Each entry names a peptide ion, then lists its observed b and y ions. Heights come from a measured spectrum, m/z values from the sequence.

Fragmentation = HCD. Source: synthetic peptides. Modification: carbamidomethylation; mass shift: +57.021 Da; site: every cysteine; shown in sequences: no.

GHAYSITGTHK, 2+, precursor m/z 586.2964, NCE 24
977.505 (100) "y9"
195.088 (80) "b2"
266.125 (54) "b3"
906.468 (53) "y8"
743.405 (32) "y7"
429.188 (16) "b4"
543.289 (14) "y5"
888.421 (9) "b9"
557.786 (9) "y10++"
442.241 (8) "y4"
513.244 (8) "b10++"
516.220 (6) "b5"
629.304 (5) "b6"
730.352 (5) "b7"
656.373 (5) "y6"
1025.480 (5) "b10"
284.172 (5) "y2"
147.113 (5) "y1"

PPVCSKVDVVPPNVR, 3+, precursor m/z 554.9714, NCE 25
582.336 (100) "y5"
291.672 (41) "y5++"
541.289 (30) "b10++"
491.755 (30) "b9++"
681.404 (12) "y6"
442.221 (12) "b8++"
1081.571 (12) "b10"
783.427 (10) "y14++"
485.283 (7) "y4"
768.407 (6) "b7"
669.339 (5) "b6"
982.503 (3) "b9"
883.434 (3) "b8"
895.500 (2) "y8"
780.473 (2) "y7"
384.707 (2) "b7++"
589.816 (2) "b11++"
341.206 (2) "y6++"

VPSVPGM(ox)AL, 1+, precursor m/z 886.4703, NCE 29
504.249 (100) "y5"
284.160 (6) "b3"
787.402 (5) "y8"
603.317 (5) "y6"
383.229 (5) "b4"
350.174 (3) "y3"
755.376 (3) "b8"
684.339 (2) "b7"
197.128 (2) "b2"
407.196 (2) "y4"
537.303 (1) "b6"
480.282 (1) "b5"
690.349 (1) "y7"
203.139 (1) "y2"

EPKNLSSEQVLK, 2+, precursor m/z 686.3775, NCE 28
621.856 (100) "y11++"
573.330 (83) "y10++"
790.430 (74) "y7"
1017.557 (47) "y9"
260.197 (40) "y2"
903.515 (36) "y8"
669.357 (36) "b6"
147.113 (35) "y1"
703.398 (23) "y6"
359.265 (12) "y3"
487.324 (10) "y4"
1145.652 (9) "y10"
1112.558 (5) "b10"
1225.642 (4) "b11"
469.241 (4) "b4"
582.325 (4) "b5"
556.783 (3) "b10++"
355.198 (3) "b3"
227.103 (3) "b2"
507.249 (2) "b9++"
1013.490 (2) "b9"
885.431 (2) "b8"

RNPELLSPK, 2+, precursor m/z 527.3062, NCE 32
244.166 (100) "y2"
810.447 (72) "b7"
723.415 (32) "b6"
331.198 (28) "y3"
610.331 (23) "b5"
147.113 (14) "y1"
497.247 (13) "b4"
783.461 (9) "y7"
271.151 (5) "b2"
405.727 (4) "b7++"
557.366 (3) "y5"
305.669 (3) "b5++"
362.211 (2) "b6++"
444.282 (2) "y4"
897.504 (2) "y8"
249.127 (1) "b4++"
907.500 (1) "b8"
392.234 (1) "y7++"
368.204 (1) "b3"

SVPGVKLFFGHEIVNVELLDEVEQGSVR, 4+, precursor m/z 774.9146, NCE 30
774.410 (100) "y7"
675.342 (32) "y6"
927.001 (27) "b17++"
1018.480 (24) "y9"
175.119 (20) "y1"
812.946 (18) "b15++"
862.480 (18) "b16++"
418.241 (17) "y4"
546.299 (14) "y5"
983.543 (14) "b18++"
903.453 (11) "y8"
755.924 (10) "b14++"
775.083 (10) "b21+++"
919.492 (10) "y24+++"
1131.564 (9) "y10"
187.108 (8) "b2"
649.848 (7) "b12++"
706.390 (5) "b13++"
886.469 (5) "y23+++"
585.327 (4) "b11++"
843.439 (4) "y15++"
284.160 (3) "b3"

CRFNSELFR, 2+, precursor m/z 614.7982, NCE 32
175.119 (100) "y1"
794.325 (88) "b6"
912.457 (85) "y7"
907.409 (65) "b7"
435.271 (47) "y3"
1054.477 (36) "b8"
765.389 (30) "y6"
651.346 (24) "y5"
317.139 (19) "b2"
322.187 (12) "y2"
564.314 (9) "y4"
665.282 (8) "b5"
578.250 (8) "b4"
534.783 (7) "y8++"
397.666 (5) "b6++"

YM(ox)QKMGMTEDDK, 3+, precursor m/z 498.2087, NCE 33
262.140 (100) "y2"
607.257 (61) "y5"
795.319 (53) "y7"
147.113 (53) "y1"
926.359 (44) "y8"
377.167 (39) "y3"
665.278 (27) "y11++"
506.209 (15) "y4"
738.297 (11) "y6"
1054.454 (11) "y9"

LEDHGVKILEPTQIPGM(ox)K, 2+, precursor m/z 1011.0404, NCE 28
448.222 (100) "y4"
1134.615 (27) "b10"
1573.858 (27) "b14"
651.310 (24) "b6"
887.466 (23) "y8"
832.464 (18) "y15++"
1005.573 (12) "b9"
1016.508 (12) "y9"
561.307 (8) "y5"
892.489 (8) "b8"
1129.592 (8) "y10"
779.405 (8) "b7"
889.977 (7) "y16++"
1370.771 (7) "y12"
552.241 (6) "b5"
495.220 (5) "b4"
1460.774 (3) "b13"
730.891 (3) "b13++"
1242.676 (2) "y11"
787.433 (2) "b14++"
294.148 (2) "y2"

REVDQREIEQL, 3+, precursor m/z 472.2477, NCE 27
578.291 (100) "b9++"
642.321 (62) "b10++"
513.770 (50) "b8++"
457.228 (19) "b7++"
132.102 (16) "y1"
500.246 (16) "b4"
392.707 (4) "b6++"
784.406 (3) "b6"
260.160 (1) "y2"
385.219 (1) "b3"
565.296 (1) "y9++"
787.431 (1) "y6"
286.151 (1) "b2"

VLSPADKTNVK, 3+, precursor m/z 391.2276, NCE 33
436.745 (100) "y8++"
775.431 (58) "y7"
704.394 (37) "y6"
872.484 (28) "y8"
147.113 (26) "y1"
480.261 (26) "y9++"
589.367 (23) "y5"
461.272 (20) "y4"
213.160 (13) "b2"
360.224 (8) "y3"
388.219 (7) "y7++"
246.181 (5) "y2"

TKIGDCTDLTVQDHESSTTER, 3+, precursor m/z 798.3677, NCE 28
1082.477 (100) "y19++"
1025.935 (93) "y18++"
230.150 (78) "b2"
343.234 (31) "b3"
751.858 (23) "y13++"
809.364 (22) "y7"
809.371 (22) "y14++"
859.895 (20) "y15++"
1061.449 (19) "y9"
695.316 (18) "y12++"
939.910 (18) "y16++"
1189.508 (16) "y10"
946.422 (16) "y8"
997.424 (15) "y17++"
473.715 (15) "y8++"
680.321 (14) "y6"
515.282 (11) "b5"
792.870 (11) "b14++"
644.792 (9) "y11++"

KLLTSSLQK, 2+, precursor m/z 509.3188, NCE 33
776.451 (100) "y7"
663.367 (56) "y6"
889.535 (55) "y8"
147.113 (28) "y1"
562.320 (22) "y5"
275.171 (19) "y2"
743.466 (14) "b7"
630.382 (13) "b6"
475.287 (12) "y4"
242.186 (12) "b2"
355.270 (11) "b3"
871.525 (10) "b8"
388.255 (10) "y3"
543.350 (3) "b5"
456.318 (3) "b4"

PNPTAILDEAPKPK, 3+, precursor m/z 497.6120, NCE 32
784.420 (100) "y7"
469.313 (100) "y4"
594.325 (94) "b6"
212.103 (83) "b2"
244.166 (82) "y2"
481.241 (71) "b5"
897.504 (53) "y8"
540.350 (48) "y5"
640.366 (47) "y12++"
669.393 (41) "y6"
822.436 (20) "b8"
1081.625 (16) "y10"
235.160 (14) "y4++"
449.256 (12) "y8++"
1010.588 (12) "y9"
707.409 (11) "b7"
147.113 (11) "y1"
372.261 (10) "y3"
270.679 (8) "y5++"
1182.673 (8) "y11"
410.203 (8) "b4"
392.714 (7) "y7++"
591.840 (6) "y11++"
697.388 (5) "y13++"
951.478 (4) "b9"
505.798 (4) "y9++"
335.200 (2) "y6++"
309.156 (2) "b3"